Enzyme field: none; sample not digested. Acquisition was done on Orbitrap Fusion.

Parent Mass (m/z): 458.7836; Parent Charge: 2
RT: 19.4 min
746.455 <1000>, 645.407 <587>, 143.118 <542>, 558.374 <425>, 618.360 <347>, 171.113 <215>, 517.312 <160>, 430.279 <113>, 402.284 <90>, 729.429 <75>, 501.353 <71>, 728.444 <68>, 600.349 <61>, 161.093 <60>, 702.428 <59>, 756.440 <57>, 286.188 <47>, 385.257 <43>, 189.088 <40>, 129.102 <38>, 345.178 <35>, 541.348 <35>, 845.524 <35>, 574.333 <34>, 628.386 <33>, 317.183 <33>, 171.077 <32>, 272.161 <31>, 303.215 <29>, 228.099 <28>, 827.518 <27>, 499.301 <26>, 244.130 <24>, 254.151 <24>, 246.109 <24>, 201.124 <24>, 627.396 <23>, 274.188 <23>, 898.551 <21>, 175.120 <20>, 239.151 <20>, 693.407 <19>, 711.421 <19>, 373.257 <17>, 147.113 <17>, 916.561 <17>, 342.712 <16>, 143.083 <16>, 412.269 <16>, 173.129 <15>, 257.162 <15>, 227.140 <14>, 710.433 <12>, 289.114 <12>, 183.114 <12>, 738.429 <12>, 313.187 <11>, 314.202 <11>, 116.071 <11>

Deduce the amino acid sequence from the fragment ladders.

The 2+ precursor ion, m/z 458.7836, has neutral mass 915.553 Da.

y ions, from the C-terminus, starting at water plus a proton (19.018):
y1 147.113: +128.095 = K
y2 303.215: +156.102 = R
y3 402.284: +99.069 = V
y4 501.353: +99.069 = V
y5 558.374: +57.021 = G
y6 645.407: +87.033 = S
y7 746.455: +101.048 = T
y8 845.524: +99.069 = V
MH+ exceeds the last y ion by 71.04, corresponding to A

b series, N-terminal residue first, counted from a proton (1.007):
b2 171.113: +170.106 = a gap that fits A + V, or G + L/I (order open)
b3 272.161: +101.048 = T

The sequence assigned to this spectrum is AVTSGVVRK, and its computed mass is 915.550 Da.

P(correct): 99%
Ions assigned: 129.102 y_1-H2O, 143.118 a_2, 147.113 y_1, 161.093 int. TS-CO, 171.077 int. TS-H2O, 171.113 b_2, 173.129 int. VT-CO, 183.114 int. VT-H2O, 189.088 int. TS, 201.124 int. VT, 228.099 int. TSG-H2O, 244.130 int. SGV, 246.109 int. TSG, 254.151 b_3-H2O, 272.161 b_3, 286.188 y_2-NH3, 303.215 y_2, 314.202 y_6-H2O 2+, 345.178 int. VTSG, 385.257 y_3-NH3, 402.284 y_3, 412.269 int. GVVR, 501.353 y_4, 541.348 y_5-NH3, 558.374 y_5, 627.396 y_6-H2O, 628.386 y_6-NH3, 645.407 y_6, 728.444 y_7-H2O, 729.429 y_7-NH3, 746.455 y_7, 827.518 y_8-H2O, 845.524 y_8, 916.561 precursor